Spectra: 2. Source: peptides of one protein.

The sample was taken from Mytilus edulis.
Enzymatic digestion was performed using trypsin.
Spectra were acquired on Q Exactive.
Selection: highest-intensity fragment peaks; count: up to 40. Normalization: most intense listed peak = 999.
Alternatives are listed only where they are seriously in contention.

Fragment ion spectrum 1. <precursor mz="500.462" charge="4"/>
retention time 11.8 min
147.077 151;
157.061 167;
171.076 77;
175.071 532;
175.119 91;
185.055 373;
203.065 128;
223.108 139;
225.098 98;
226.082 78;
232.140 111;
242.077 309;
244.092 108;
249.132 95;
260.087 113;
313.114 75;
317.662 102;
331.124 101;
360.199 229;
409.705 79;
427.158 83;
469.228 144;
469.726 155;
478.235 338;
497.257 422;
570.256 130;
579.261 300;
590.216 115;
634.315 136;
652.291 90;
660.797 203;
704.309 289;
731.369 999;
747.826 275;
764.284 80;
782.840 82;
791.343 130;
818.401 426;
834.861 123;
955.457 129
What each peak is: 175.119 y1; 232.140 y2; 360.199 y3; 497.257 y4; 249.132 y4++; 634.315 y5; 317.662 y5++; 731.369 y6; 818.401 y7; 409.705 y7++; 955.457 y8; 478.235 y8++; 579.261 y10++; 660.797 y11++; 704.309 y12++; 747.826 y13++; 791.343 y14++; 834.861 y15++; 203.065 b2; 260.087 b3; 331.124 b4; 469.228 y8-H2O++; 570.256 y10-H2O++; 185.055 b2-H2O; 242.077 b3-H2O; 313.114 b4-H2O; 175.071 a2; 225.098 int. HS; 427.158 int. SDHS; 469.726 y8-H2O++ M+1
Interpretation: DSGASSSSYSDHSPHHQGR, probability 99%

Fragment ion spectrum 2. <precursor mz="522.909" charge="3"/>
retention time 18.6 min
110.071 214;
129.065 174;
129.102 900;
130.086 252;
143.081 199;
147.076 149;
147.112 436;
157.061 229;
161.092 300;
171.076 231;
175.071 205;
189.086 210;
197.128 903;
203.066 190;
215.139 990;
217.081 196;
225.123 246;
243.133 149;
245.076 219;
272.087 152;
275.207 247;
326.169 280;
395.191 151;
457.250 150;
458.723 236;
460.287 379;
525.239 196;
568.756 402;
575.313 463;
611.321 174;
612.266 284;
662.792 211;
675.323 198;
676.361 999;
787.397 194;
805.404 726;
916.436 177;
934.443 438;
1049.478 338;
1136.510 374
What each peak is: 147.112 y1; 275.207 y2; 460.287 y4; 575.313 y5; 676.361 y6; 805.404 y7; 934.443 y8; 1049.478 y9; 525.239 y9++; 1136.510 y10; 568.756 y10++; 612.266 y11++; 662.792 y12++; 243.133 b2; 129.102 y1-H2O; 130.086 y1-NH3; 787.397 y7-H2O; 916.436 y8-H2O; 458.723 y8-H2O++; 225.123 b2-H2O; 326.169 b3-H2O; 215.139 a2; 147.076 int. SS-CO; 157.061 int. SS-H2O; 161.092 int. TS-CO; 171.076 int. TS-H2O; 175.071 int. SS; 189.086 int. TS; 203.066 int. SD; 217.081 int. TD; 245.076 int. DE
Interpretation: ELTSSDEETDNAKK, probability 99%

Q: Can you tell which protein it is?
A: Disco-interacting protein 2 homolog B,Disco-interacting protein 2 homolog C,Disco-interacting protein 2 homolog A,Disco-interacting protein 2,Disco-interacting protein 2 homolog B-A (MEDL_26089, A0A8S3RZ38).

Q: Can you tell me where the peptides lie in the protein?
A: DSGASSSSYSDHSPHHQGR (151-169), ELTSSDEETDNAKK (870-883).

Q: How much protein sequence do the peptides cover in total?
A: 33/1490 residues (2%).